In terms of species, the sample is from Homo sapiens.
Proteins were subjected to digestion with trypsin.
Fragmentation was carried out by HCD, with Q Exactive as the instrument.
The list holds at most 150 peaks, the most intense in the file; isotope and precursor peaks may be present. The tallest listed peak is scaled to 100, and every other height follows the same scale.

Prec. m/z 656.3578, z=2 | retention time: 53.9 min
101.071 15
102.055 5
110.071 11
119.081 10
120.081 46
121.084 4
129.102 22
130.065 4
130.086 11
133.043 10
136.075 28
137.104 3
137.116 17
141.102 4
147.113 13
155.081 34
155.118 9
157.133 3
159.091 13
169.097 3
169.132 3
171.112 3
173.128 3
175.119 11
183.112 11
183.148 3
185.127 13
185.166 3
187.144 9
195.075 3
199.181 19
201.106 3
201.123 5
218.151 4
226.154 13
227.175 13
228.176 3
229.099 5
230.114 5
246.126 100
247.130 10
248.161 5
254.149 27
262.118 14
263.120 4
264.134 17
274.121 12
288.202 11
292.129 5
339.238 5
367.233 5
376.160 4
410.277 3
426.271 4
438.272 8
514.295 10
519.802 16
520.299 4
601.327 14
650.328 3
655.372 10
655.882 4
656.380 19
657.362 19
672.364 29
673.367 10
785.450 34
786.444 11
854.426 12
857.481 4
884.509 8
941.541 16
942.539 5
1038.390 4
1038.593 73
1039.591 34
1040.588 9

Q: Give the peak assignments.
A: y1 +R (175.119) | y2 +L (288.202) | y4 +PE (514.295) | y5 +S (601.327) | y6 +A (672.364) | y7 +L (785.450) | y8 +V (884.509) | y9 +G (941.541) | y10 +P (1038.593) | y10++ (519.802) | b2 +C(cam)L (274.121) | a1 (133.043) | a2 (246.126) | int(PG) (155.081) | int(LA-CO) (157.133) | int(LA) (185.127) | int(PGV) (254.149) | int(LPGV) (367.233) | int(PGVLA) (438.272) | imm(E) (102.055) | a2 13C (247.130) | y10++ 13C (520.299) | y6 13C (673.367) | y9 13C (942.539) | y10 13C (1039.591) | y10 13C2 (1040.588)

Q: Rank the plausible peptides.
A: C(cam)LPGVLASPELR
Conf.: 0.99

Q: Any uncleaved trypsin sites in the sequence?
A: Zero.

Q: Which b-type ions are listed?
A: b2.

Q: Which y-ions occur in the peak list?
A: y1, y2, y4, y5, y6, y7, y8, y9 and y10.

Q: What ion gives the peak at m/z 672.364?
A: m/z: 672.364 | Ion: y6 | Description: the last 6 residues (ASPELR), charge 1+